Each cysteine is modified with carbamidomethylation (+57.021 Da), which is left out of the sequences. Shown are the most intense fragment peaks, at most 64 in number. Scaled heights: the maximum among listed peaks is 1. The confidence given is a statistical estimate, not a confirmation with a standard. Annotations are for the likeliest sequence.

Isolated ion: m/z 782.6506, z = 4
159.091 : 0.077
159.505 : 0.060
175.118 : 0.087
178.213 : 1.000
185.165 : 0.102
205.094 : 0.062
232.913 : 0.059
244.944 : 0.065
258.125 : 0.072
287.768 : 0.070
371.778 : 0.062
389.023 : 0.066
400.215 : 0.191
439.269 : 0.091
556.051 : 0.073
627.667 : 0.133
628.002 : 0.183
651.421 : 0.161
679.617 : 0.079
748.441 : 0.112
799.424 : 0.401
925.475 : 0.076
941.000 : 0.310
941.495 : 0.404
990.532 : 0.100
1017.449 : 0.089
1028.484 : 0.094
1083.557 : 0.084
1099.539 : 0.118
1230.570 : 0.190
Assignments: immonium W = 159.091, y1 = 175.118, b2 = 205.094, internal-WA = 258.125, y6(2+) = 400.215, internal-VPK[GG] = 439.269, y15(3+) = 627.667, y15(3+) 13C = 628.002, internal-PK[GG]VLV = 651.421, y6 = 799.424, y15(2+) = 941.000, y23(3+) = 941.495, y16(2+) = 990.532, b9-H2O = 1017.449, y8 = 1028.484, y9 = 1099.539, y10 = 1230.570
Match: FGTEWAQNTIVPK[GG]VLVMANDPNYLHR, probability 90%
Cleavages seen: 9 of 25
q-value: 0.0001
Source protein: Serine/threonine-protein phosphatase 2A 65 kDa regulatory subunit A beta isoform (PPP2R1B, P30154)
Residues: 485-510
Protein's organism: Homo sapiens
Measured neutral mass: 3126.573 Da

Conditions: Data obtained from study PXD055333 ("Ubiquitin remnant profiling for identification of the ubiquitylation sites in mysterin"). Sample source (organism): Homo sapiens. The sample: strain: HEK293T; material: cells; genotype: mysterin RZ finger mutant (H4509A) overexpression; extract: K-ε-GG ubiquitin remnant peptide enrichment. Proteins were subjected to digestion with trypsin. Note that the data were acquired on Orbitrap Fusion Lumos with HCD fragmentation.